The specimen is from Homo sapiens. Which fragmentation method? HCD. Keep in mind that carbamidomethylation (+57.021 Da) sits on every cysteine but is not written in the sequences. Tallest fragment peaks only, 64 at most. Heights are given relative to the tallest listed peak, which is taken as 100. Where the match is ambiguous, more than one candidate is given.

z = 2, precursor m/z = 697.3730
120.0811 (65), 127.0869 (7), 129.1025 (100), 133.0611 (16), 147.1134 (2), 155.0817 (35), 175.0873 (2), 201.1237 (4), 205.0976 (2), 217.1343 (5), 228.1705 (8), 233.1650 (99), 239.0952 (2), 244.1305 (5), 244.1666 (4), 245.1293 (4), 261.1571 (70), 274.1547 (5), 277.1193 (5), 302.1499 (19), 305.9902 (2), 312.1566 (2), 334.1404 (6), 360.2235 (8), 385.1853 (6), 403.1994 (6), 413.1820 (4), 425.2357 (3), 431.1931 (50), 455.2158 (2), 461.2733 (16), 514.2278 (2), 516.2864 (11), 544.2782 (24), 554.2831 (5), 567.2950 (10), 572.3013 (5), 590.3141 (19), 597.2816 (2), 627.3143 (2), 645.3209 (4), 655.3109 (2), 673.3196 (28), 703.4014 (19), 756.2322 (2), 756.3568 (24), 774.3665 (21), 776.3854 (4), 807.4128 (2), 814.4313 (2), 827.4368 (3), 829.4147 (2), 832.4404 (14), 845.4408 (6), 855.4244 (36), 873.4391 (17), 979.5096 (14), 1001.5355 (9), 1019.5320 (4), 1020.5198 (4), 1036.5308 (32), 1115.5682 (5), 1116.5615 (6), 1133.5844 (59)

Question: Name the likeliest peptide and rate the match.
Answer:
1. LFPGFEIETVKN, probability 0.99

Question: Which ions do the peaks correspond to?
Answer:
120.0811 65 imm(F)
127.0869 7 PG-28 internal
129.1025 100 none
133.0611 16 y1
147.1134 2 none
155.0817 35 PG internal
175.0873 2 none
201.1237 4 TV internal
205.0976 2 GF internal
217.1343 5 FP-28 internal
228.1705 8 VK internal
233.1650 99 a2
239.0952 2 none
244.1305 5 y2-17
244.1666 4 none
245.1293 4 FP internal
261.1571 70 b2
274.1547 5 none
277.1193 5 FE internal
302.1499 19 FPG internal
305.9902 2 none
312.1566 2 none
334.1404 6 GFE internal
360.2235 8 y3
385.1853 6 none
403.1994 6 none
413.1820 4 none
425.2357 3 none
431.1931 50 PGFE internal
455.2158 2 none
461.2733 16 y4
514.2278 2 none
516.2864 11 none
544.2782 24 PGFEI internal
554.2831 5 none
567.2950 10 y10^2
572.3013 5 y5-18
590.3141 19 y5
597.2816 2 none
627.3143 2 none
645.3209 4 none
655.3109 2 none
673.3196 28 PGFEIE internal
703.4014 19 y6
756.2322 2 none
756.3568 24 none
774.3665 21 none
776.3854 4 none
807.4128 2 none
814.4313 2 y7-18
827.4368 3 none
829.4147 2 none
832.4404 14 y7
845.4408 6 none
855.4244 36 none
873.4391 17 none
979.5096 14 y8
1001.5355 9 none
1019.5320 4 none
1020.5198 4 none
1036.5308 32 y9
1115.5682 5 b10-18
1116.5615 6 y10-17
1133.5844 59 b10